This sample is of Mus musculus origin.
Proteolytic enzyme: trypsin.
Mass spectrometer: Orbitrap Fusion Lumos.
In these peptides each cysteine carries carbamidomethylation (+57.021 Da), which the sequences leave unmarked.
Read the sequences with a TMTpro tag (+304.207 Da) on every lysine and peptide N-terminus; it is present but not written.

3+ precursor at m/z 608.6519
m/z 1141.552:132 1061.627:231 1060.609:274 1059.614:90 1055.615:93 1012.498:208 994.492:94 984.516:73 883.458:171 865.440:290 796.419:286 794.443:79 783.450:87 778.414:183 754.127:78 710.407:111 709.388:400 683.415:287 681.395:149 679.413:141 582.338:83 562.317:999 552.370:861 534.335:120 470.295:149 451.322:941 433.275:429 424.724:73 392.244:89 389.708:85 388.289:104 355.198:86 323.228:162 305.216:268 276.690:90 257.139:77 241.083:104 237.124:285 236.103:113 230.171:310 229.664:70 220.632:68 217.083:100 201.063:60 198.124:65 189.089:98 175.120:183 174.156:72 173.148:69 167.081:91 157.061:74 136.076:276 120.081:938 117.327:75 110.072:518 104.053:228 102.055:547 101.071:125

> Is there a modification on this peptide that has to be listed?
No, nothing to report.

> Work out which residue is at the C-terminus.
Residue: lysine (K).

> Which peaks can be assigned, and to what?
451.32 y1 +K, 552.37 y2 +T, 276.69 y2++, 683.42 y3 +M, 433.28 b1 +Q, 562.32 b2 +E, 709.39 b3 +F, 796.42 b4 +S, 883.46 b5 +S, 1012.50 b6 +E, 1141.55 b7 +E, 794.44 y4-H2O, 778.41 b4-H2O, 865.44 b5-H2O, 994.49 b6-H2O, 681.40 a3, 189.09 int(SE-CO), 217.08 int(SE), 101.07 immonium Q, 102.06 immonium E, 104.05 immonium M, 120.08 immonium F, 305.22 tag ion

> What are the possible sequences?
QEFSSEEMTK
Confidence in the match: 99%

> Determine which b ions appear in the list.
b1, b2, b3, b4, b5, b6 and b7.

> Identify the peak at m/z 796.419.
Peak at m/z 796.419, assigned b4: the first 4 residues (QEFS), charge 1+.

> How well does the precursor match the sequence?
The error is +3.9 ppm, given a calculated m/z of 608.6495.

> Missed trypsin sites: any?
Count: 0.